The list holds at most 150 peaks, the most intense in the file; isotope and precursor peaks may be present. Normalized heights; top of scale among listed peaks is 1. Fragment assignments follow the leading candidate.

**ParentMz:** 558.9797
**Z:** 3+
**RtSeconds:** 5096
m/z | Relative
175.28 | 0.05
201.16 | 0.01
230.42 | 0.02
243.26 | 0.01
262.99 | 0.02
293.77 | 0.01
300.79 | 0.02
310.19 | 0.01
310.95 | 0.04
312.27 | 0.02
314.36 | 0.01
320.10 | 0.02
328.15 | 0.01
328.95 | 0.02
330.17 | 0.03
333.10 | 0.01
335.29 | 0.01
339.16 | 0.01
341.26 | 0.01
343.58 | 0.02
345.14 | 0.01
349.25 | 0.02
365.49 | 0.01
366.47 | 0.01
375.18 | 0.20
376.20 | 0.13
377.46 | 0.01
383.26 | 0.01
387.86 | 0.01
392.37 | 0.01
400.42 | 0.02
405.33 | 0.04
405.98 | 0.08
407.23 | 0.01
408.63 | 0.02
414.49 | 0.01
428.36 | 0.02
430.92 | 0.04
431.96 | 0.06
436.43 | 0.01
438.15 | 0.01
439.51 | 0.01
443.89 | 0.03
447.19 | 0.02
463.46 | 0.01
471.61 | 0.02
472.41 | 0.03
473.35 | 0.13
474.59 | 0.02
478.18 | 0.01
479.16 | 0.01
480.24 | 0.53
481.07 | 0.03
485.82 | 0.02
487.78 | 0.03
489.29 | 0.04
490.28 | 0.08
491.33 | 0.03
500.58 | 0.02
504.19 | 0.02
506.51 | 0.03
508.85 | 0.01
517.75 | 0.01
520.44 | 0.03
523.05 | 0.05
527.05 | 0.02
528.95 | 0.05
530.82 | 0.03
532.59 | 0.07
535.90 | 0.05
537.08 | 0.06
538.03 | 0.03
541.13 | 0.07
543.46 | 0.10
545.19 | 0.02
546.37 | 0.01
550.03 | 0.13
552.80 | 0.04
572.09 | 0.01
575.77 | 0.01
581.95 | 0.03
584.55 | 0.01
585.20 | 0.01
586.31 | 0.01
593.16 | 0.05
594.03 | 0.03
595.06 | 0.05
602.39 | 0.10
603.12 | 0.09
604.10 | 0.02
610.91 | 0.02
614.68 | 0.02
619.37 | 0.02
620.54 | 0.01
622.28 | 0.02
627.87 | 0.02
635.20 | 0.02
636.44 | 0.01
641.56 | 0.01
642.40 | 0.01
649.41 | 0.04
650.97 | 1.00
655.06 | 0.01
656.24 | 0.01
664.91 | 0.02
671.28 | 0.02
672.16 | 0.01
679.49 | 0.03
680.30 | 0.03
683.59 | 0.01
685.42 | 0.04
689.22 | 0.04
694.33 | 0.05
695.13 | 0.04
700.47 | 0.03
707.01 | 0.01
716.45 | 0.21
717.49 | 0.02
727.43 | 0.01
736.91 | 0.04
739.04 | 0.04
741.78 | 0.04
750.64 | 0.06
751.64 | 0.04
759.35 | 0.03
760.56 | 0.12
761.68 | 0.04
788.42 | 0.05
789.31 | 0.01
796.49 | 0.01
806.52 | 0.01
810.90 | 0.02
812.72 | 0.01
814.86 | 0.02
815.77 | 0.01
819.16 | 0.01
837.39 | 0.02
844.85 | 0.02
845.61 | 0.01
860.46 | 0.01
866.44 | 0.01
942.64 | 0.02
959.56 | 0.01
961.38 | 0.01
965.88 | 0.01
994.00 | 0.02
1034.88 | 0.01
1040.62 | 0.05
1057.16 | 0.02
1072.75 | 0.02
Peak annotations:
375.18,y3 +SLR
490.28,y4 +D
603.12,y5 +I
716.45,y6 +L
480.24,b6²⁺
650.97,b9²⁺ +LID
694.33,b10²⁺ +S
491.33,y4 iso1
604.10,y5 iso1
717.49,y6 iso1
Call: [+229.1629]-VRPC[+45.9877]IDLIDSLR (confidence 0.99)
Molecular formula: C69[13C]4H128N19[15N]O20S2
Error: +0.8 ppm
Explained intensity: 37%
Order not fixed by the main ion series: V1-D6, L11-R12

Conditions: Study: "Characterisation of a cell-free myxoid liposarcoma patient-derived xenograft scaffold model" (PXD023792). The specimen is from Homo sapiens. The sample: material: decellularised tumour scaffold; clinical group: myxoid liposarcoma. Peptides were generated by digestion with trypsin. Instrument: Orbitrap Fusion; fragmentation: CID. MS2 resolution: low (0.5 m/z tolerance).